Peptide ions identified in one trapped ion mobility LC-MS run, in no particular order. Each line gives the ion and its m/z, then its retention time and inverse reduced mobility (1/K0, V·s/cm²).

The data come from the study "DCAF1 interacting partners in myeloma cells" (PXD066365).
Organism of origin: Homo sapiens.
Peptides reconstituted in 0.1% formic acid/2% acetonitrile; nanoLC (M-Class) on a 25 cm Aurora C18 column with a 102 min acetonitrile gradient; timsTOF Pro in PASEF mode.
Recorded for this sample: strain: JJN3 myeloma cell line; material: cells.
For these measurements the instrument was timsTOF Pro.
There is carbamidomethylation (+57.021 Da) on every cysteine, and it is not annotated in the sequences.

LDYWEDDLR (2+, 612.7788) RT 77.4 min; 1/K0 = 0.918
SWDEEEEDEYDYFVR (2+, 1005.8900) RT 93.3 min; 1/K0 = 1.114
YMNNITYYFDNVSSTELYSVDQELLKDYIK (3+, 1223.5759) RT 115.2 min; 1/K0 = 1.143
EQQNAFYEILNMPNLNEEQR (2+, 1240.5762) RT 104.2 min; 1/K0 = 1.289
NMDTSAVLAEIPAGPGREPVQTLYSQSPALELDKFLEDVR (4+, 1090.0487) RT 111.5 min; 1/K0 = 1.012
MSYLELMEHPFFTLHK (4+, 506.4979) RT 102.3 min; 1/K0 = 0.810
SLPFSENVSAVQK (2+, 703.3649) RT 69.0 min; 1/K0 = 0.962
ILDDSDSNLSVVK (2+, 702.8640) RT 61.1 min; 1/K0 = 0.960
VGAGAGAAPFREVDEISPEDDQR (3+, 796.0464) RT 71.7 min; 1/K0 = 0.888
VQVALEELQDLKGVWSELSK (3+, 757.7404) RT 109.3 min; 1/K0 = 0.892
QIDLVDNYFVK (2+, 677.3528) RT 90.4 min; 1/K0 = 0.955
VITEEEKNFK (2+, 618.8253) RT 37.4 min; 1/K0 = 0.937
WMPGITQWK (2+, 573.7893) RT 83.2 min; 1/K0 = 0.872
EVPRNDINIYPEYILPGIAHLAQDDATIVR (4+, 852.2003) RT 108.2 min; 1/K0 = 1.045
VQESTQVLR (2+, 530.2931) RT 37.2 min; 1/K0 = 0.842
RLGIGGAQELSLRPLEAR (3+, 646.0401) RT 74.2 min; 1/K0 = 0.927
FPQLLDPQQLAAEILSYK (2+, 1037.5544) RT 116.9 min; 1/K0 = 1.203
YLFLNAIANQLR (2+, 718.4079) RT 102.5 min; 1/K0 = 0.991
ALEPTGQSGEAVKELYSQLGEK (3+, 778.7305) RT 86.7 min; 1/K0 = 0.940
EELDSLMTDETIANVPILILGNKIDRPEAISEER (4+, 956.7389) RT 109.9 min; 1/K0 = 1.105
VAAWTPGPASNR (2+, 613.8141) RT 46.9 min; 1/K0 = 0.880
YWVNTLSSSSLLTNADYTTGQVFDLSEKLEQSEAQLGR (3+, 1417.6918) RT 113.8 min; 1/K0 = 1.244
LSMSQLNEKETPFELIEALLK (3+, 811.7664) RT 115.2 min; 1/K0 = 0.944